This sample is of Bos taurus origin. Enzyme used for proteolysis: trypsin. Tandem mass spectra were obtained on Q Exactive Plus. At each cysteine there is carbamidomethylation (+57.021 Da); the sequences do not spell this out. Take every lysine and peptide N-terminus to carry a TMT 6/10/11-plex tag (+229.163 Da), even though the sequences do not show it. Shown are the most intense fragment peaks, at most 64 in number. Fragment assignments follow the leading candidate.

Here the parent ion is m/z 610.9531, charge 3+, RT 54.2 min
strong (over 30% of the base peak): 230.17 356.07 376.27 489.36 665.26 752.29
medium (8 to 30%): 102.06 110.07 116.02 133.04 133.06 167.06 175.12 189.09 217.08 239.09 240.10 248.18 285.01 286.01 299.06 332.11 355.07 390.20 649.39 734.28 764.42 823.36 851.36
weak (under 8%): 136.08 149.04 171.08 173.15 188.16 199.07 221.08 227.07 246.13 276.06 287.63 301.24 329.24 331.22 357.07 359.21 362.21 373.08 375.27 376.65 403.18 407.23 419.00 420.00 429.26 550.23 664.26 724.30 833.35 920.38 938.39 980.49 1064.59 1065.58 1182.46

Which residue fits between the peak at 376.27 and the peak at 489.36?
The peaks are 113.09 apart, matching leucine or isoleucine (L/I) with residue mass 113.08.

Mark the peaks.
  102.06 imm. E
  133.04 imm. C(cam)
  189.09 internal SE-28
  199.07 internal SE-18
  217.08 internal SE
  230.17 tag ion
  276.06 internal CD
  332.11 internal SED
  362.21 a1
  376.27 y1
  390.20 b1
  403.18 internal SVSE
  489.36 y2
  550.23 b2
  649.39 y3
  665.26 b3
  724.30 a4
  734.28 b4-18
  752.29 b4
  764.42 y4
  823.36 a5
  833.35 b5-18
  851.36 b5
  920.38 b6-18
  938.39 b6
  980.49 y6
  1182.46 b8

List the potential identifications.
- CCDSVSEDCIK (almost certain)

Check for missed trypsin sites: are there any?
None were missed.

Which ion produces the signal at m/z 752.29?
m/z 752.29 is due to b4, that is, the first 4 residues (CCDS), charge 1+.